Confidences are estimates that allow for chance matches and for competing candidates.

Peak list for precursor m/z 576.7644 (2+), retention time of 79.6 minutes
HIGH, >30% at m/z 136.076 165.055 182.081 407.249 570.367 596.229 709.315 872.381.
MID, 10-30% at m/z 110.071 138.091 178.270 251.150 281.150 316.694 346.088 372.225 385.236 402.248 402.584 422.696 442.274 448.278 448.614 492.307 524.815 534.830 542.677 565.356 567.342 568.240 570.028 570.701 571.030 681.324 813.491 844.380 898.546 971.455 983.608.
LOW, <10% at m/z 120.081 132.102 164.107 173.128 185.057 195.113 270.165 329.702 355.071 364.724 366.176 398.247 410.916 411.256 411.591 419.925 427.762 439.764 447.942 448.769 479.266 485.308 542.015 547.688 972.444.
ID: DDDIHIYVY
ID confidence: 99%
Next best: -
Mods: none | Bond coverage: 5 of 8 | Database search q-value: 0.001 | Measured neutral mass: 1151.514 Da
What each peak is: 110.071 immonium H, 136.076 immonium Y, 182.081 y1, 251.150 internal-IH, 281.150 y2, 346.088 b3, 366.176 internal-DIH, 568.240 a5, 596.229 b5, 681.324 a6, 709.315 b6, 844.380 a7, 872.381 b7, 971.455 b8

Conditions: The sample originates from Homo sapiens. Conditions of this sample: clinical group: acute myeloid leukemia; extract: HLA-bound peptides (immunoprecipitation). No protease was used to prepare these peptides. These are HCD spectra.